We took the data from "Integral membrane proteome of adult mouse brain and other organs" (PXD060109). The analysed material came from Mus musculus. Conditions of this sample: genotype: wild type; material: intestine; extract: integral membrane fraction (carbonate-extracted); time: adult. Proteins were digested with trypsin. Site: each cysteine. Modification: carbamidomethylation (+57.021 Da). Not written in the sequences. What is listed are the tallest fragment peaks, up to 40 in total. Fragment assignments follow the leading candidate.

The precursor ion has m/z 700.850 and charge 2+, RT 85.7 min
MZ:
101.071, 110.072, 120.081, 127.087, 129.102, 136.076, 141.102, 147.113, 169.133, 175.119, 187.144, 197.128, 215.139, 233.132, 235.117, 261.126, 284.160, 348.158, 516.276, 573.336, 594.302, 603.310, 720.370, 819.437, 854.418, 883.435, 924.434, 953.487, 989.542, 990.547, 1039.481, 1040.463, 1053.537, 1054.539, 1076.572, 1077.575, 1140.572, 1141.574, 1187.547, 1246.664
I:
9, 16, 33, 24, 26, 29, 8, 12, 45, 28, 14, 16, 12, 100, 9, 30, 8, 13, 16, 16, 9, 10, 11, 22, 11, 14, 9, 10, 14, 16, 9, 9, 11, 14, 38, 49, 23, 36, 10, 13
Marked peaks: 175.12 y1 | 573.34 y5 | 720.37 y6 | 883.44 y7 | 1053.54 y9 | 1140.57 y10 | 261.13 b2 | 348.16 b3 | 819.44 y7-64 | 989.54 y9-64 | 1076.57 y10-64 | 197.13 b2-64 | 284.16 b3-64 | 233.13 a2 | 136.08 imm(Y) | 990.55 y9-64 M+1 | 1054.54 y9 M+1 | 1077.58 y10-64 M+1
Peptide call: M(+15.99)ISGLYM(+15.99)GELVR
How sure: near certain
PTMs: oxidation on M1 and oxidation on M7
Formula: C60H101N15O19S2
Theoretical neutral mass: 1399.6840 Da
Share of listed intensity explained: 56%
Bond coverage: 6 of 11